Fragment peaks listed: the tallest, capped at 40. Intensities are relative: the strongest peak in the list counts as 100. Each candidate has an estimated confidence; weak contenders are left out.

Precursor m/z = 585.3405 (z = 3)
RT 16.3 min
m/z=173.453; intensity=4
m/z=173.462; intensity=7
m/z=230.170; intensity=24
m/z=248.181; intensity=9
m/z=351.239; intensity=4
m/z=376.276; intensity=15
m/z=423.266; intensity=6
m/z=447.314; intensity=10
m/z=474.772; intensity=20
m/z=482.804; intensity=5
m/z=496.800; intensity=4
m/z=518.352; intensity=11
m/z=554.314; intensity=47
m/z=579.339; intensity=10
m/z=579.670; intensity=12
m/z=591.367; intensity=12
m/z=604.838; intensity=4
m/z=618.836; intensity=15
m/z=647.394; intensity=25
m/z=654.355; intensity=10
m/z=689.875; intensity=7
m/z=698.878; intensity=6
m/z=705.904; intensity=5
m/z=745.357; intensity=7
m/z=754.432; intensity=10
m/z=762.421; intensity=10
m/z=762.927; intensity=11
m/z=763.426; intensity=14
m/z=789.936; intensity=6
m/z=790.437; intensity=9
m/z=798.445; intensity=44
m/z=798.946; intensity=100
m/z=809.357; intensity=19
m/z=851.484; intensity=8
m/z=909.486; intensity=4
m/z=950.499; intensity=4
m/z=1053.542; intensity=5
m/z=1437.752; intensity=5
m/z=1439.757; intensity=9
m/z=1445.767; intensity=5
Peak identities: y1 376.28 | y2 447.31 | y3 518.35 | y4 647.39 | y5 762.42 | y6 909.49 | y8 1053.54 | y9^2 705.90 | b2^2 351.24 | b4^2 423.27 | b5^2 496.80 | b6^2 554.31 | b7^2 618.84 | b8^2 654.36 | b9^2 689.88 | parent-H2O^3 579.34 | parent-NH3^3 579.67 | whole tag 230.17
Match: [TMT6plex]-NK[TMT6plex]GSFDEAAK[TMT6plex] 99%
Mods: a TMT 6/10/11-plex tag on the N-terminus, a TMT 6/10/11-plex tag on K2 and a TMT 6/10/11-plex tag on K10; Formula: C69[13C]12H131N16[15N]3O23; Calculated monoisotopic mass: 1752.9979 Da; Backbone bonds with an ion: 8 of 9; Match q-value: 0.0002; Organism: Homo sapiens; Neutral mass: 1753.000 Da

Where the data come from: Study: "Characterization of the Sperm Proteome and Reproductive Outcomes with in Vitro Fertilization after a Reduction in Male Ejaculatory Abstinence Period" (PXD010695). The sample was sourced from Homo sapiens. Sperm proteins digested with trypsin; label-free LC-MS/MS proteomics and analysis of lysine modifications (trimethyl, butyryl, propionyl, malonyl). Experimental condition: material: sperm from semen; clinical group: normal. Proteolysis: trypsin. Fragmentation was carried out by HCD, with Orbitrap Fusion as the instrument.